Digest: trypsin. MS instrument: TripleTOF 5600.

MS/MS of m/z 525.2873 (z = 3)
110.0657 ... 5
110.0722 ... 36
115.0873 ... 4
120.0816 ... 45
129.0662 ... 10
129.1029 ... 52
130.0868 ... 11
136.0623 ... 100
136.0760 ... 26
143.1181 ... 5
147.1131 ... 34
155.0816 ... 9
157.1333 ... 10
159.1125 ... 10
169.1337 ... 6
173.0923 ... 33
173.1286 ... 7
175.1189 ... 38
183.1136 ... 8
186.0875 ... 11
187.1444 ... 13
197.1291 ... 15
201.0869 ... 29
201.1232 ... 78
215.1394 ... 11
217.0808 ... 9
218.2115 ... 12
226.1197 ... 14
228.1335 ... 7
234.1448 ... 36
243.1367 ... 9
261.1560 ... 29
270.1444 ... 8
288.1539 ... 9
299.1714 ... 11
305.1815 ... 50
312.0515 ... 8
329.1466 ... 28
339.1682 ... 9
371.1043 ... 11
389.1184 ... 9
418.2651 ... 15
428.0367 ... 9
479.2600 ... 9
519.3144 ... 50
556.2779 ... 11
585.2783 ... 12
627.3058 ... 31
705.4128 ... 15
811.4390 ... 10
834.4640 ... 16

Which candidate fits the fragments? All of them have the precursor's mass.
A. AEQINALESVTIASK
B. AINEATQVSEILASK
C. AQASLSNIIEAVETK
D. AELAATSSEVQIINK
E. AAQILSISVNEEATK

Best fit: A

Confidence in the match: 99%
Peak identities:
147.1131,y1+
234.1448,y2+
305.1815,y3+
418.2651,y4+
519.3144,y5+
705.4128,y7+
834.4640,y8+
201.0869,b2+
329.1466,b3+
556.2779,b5+
627.3058,b6+
129.1029,y1-H2O+
130.0868,y1-NH3+
288.1539,y3-NH3+
201.1232,y4-NH3++
173.0923,a2+
186.0875,internal-NA
187.1444,internal-TI-CO
197.1291,internal-TI-H2O
215.1394,internal-TI
217.0808,internal-ES
228.1335,internal-IN
299.1714,internal-INA